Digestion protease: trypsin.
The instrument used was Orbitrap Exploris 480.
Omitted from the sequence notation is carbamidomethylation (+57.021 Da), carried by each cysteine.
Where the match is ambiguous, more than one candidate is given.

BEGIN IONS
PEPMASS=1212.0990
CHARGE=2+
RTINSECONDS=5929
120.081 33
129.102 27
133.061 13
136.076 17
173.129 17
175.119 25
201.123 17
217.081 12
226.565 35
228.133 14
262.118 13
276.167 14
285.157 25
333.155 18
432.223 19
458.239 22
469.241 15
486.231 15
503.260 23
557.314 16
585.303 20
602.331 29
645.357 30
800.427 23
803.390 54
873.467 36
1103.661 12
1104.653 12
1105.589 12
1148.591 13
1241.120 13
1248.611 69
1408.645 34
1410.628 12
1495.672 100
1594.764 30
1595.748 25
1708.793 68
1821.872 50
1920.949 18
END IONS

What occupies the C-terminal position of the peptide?
Arginine, i.e. R.

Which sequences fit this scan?
  GLNFAVINVSCPYDLDEEVLR, very strong

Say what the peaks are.
120.081 immonium F | 136.076 immonium Y | 175.119 y1 | 228.133 int. LN | 262.118 int. NF | 285.157 b3 | 333.155 int. NFA | 432.223 b4 | 486.231 b5-NH3 | 503.260 b5 | 585.303 b6-NH3 | 602.331 b6 | 645.357 y5 | 873.467 y7 | 1248.611 y10 | 1408.645 y11 | 1495.672 y12 | 1594.764 y13 | 1708.793 y14 | 1821.872 y15 | 1920.949 y16